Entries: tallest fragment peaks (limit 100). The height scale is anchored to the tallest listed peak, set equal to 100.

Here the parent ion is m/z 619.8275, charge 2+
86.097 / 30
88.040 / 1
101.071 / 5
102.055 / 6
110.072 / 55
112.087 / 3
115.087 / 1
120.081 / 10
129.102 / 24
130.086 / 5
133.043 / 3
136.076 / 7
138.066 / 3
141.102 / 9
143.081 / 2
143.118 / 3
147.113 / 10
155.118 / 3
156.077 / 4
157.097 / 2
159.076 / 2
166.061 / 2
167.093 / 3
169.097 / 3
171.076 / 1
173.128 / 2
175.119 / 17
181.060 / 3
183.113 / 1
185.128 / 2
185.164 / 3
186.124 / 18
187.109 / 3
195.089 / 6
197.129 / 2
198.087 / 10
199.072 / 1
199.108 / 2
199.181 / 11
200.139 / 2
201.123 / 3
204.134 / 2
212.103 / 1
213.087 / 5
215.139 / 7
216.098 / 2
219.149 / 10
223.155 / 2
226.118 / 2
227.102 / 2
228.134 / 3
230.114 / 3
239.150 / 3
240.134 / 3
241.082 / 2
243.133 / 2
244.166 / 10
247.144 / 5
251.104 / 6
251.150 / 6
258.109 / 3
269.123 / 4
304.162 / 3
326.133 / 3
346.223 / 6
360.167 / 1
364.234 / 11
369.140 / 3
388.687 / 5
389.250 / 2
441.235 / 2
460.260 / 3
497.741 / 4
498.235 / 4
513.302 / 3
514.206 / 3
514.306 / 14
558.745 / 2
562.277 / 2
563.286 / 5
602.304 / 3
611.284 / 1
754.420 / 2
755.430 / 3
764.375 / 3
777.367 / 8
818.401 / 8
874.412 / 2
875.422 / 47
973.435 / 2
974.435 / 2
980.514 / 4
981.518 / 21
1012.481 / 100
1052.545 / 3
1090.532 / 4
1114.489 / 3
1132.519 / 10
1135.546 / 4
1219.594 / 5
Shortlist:
1. LIHGGNEETLR (99%)
Modifications: none
Calculated mass: 1237.6415 Da
Share of listed intensity explained: 49%
Bond coverage: 6 of 10
Organism: Mus musculus
Fragment ions: y(1) = 175.119; y(3) = 389.250; y(7) = 818.401; y(8) = 875.422; y(9) = 1012.481; y(10)²⁺ = 563.286; b(3) = 364.234; y(9)-H2O²⁺ = 497.741; y(9)-NH3²⁺ = 498.235; b(3)-H2O = 346.223; a(2) = 199.181; internal HG-CO = 167.093; internal HG = 195.089; internal TL-H2O = 197.129; internal TL = 215.139; internal IH-CO = 223.155; internal IH = 251.150; immonium L/I = 86.097; immonium E = 102.055; immonium H = 110.072; immonium R-NH3 = 112.087

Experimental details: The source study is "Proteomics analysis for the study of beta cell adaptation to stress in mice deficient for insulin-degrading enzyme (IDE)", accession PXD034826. The specimen is from Mus musculus. The study asks how deficiency of insulin-degrading enzyme (IDE) affects protein homeostasis and the unfolded protein response in pancreatic beta cells. Islets from three IDE knockout and three wild-type non-obese diabetic (NOD) mice were compared by label-free proteomics, each sample injected three times. The digest was prepared with trypsin. Run on timsTOF. Peaks come from MaxQuant's processed lists, in which most multiply charged fragments are given as 1+.